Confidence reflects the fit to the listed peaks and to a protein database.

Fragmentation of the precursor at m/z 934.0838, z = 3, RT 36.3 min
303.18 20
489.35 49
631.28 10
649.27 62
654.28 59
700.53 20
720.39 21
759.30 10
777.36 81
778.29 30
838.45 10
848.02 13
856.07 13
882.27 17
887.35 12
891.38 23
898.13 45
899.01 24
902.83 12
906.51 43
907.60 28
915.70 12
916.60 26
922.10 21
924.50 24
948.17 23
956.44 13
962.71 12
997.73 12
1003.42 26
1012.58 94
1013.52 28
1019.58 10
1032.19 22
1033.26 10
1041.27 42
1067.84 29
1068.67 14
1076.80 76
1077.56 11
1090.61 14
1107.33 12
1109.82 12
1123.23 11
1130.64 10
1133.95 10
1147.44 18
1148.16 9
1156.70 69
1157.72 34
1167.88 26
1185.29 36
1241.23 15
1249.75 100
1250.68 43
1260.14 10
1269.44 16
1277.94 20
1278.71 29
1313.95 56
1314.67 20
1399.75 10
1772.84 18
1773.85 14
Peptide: DASDLWGKDVYETTEALEGAC[Carbamidomethyl]GEGAR - 0.90
Mods: carbamidomethylation on C21
Elemental formula: C117H178N32O46S
Monoisotopic mass: 2799.2294 Da
Intensity explained: 57%
Protein: Aldehyde ferredoxin oxidoreductase (B2M23_16025, A0AAC9W3R8)
Position in protein: 133-158
Protein's organism: Eubacterium limosum
Peak assignments:
m/z 303.18: y3
m/z 489.35: y5
m/z 649.27: y6
m/z 720.39: y7
m/z 777.36: y8
m/z 906.51: y9
m/z 1019.58: y10
m/z 1090.61: y11
m/z 856.07: b15²⁺
m/z 891.38: b16²⁺
m/z 948.17: b17²⁺
m/z 1012.58: b18²⁺
m/z 1041.27: b19²⁺
m/z 1076.80: b20²⁺
m/z 1156.70: b21²⁺
m/z 1185.29: b22²⁺
m/z 1249.75: b23²⁺
m/z 1277.94: b24²⁺
m/z 1313.95: b25²⁺
m/z 631.28: y6-H2O
m/z 898.13: y17-H2O²⁺
m/z 1032.19: b19-H2O²⁺
m/z 778.29: y8 13C
m/z 907.60: y9 13C

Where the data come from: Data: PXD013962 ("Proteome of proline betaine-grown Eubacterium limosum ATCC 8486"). The material is from Eubacterium limosum. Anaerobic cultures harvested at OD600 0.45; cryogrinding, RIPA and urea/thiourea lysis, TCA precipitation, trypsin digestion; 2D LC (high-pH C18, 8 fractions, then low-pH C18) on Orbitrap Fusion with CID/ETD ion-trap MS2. Sample details: strain: ATCC 8486; material: cells; medium: defined medium with 50 mM proline betaine; treatment: growth substrate proline betaine. The proteins had been digested by trypsin. The instrument used was Orbitrap Fusion. The fragment scans are low resolution (about ±0.5 m/z).